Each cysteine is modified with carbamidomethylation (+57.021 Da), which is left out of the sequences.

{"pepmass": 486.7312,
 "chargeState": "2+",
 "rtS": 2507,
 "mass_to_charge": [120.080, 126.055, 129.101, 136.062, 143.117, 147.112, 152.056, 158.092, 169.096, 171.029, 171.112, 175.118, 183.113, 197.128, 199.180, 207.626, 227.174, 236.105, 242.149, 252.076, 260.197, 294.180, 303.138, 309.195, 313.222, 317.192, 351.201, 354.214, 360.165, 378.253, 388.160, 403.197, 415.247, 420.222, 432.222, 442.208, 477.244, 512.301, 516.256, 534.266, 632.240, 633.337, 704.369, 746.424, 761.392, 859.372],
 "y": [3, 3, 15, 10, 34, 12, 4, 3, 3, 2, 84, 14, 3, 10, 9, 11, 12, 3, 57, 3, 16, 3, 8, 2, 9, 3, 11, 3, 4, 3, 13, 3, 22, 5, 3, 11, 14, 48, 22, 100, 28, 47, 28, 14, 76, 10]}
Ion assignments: 534.266 y6-H3PO4 | 171.112 b2 | 761.392 y9-H3PO4 | 242.149 b3 | 633.337 y7-H3PO4 | 143.117 a2 | 704.369 y8-H3PO4 | 632.240 y6 | 129.101 y1-H2O | 477.244 y5-H3PO4 | 147.112 y1 | 351.201 y3 | 859.372 y9 | 420.222 y4-H3PO4 | 294.180 y2 | 120.080 F immonium
Sequence: LGAVGGS[+79.9663]GFK - near certain
Mods: phosphorylation on S7
Calculated monoisotopic mass: 971.4477 Da
Share of listed intensity explained: 66%
Cleavages seen: 7 of 9
Organism: Homo sapiens
Neutral mass: 971.448 Da

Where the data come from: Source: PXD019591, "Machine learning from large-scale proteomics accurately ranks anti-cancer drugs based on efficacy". Source species: Homo sapiens. The sample: material: cancer cell line. The sample was digested using trypsin. Acquired on Q Exactive Plus.